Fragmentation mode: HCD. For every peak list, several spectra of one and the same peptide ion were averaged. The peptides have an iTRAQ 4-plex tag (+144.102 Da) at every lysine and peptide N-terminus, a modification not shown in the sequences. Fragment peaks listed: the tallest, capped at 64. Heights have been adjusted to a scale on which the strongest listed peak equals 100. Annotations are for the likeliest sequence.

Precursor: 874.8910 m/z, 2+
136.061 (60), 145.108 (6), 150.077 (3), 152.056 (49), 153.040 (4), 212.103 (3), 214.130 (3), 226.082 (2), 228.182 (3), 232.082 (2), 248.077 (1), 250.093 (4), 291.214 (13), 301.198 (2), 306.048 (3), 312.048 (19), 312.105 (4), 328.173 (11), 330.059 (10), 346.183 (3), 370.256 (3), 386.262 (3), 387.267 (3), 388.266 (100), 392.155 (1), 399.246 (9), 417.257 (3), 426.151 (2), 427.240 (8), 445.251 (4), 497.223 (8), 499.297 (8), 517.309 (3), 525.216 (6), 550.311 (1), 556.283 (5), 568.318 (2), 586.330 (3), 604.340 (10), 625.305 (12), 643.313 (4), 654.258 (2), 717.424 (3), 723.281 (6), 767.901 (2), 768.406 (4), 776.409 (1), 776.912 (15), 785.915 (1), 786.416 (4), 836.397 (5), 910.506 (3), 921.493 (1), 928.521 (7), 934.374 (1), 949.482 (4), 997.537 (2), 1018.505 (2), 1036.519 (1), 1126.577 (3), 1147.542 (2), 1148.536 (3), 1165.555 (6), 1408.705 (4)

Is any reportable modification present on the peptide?
Yes. To be listed: phosphorylation on S1 and phosphorylation on S5.

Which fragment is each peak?
291.214 y1, 388.266 y2, 517.309 y3, 604.340 y4, 717.424 y5, 928.521 y7, 312.105 b1, 426.151 b2, 525.216 b3, 654.258 b4, 370.256 y2-H2O, 499.297 y3-H2O, 586.330 y4-H2O, 910.506 y7-H2O, 997.537 y8-H3PO4, 1126.577 y9-H3PO4, 328.173 b2-H3PO4, 427.240 b3-H3PO4, 556.283 b4-H3PO4, 723.281 b5-H3PO4, 934.374 b7-H3PO4, 497.223 a3, 212.103 internal-PN, 145.108 tag ion

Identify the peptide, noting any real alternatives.
1. S[Phospho]NVES[Phospho]PNISEPK - 99%

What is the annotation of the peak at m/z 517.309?
That peak, m/z 517.309, is y3: the last 3 residues (EPK), charge 1+.

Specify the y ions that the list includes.
y1, y2, y3, y4, y5 and y7.

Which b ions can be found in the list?
b1, b2, b3 and b4.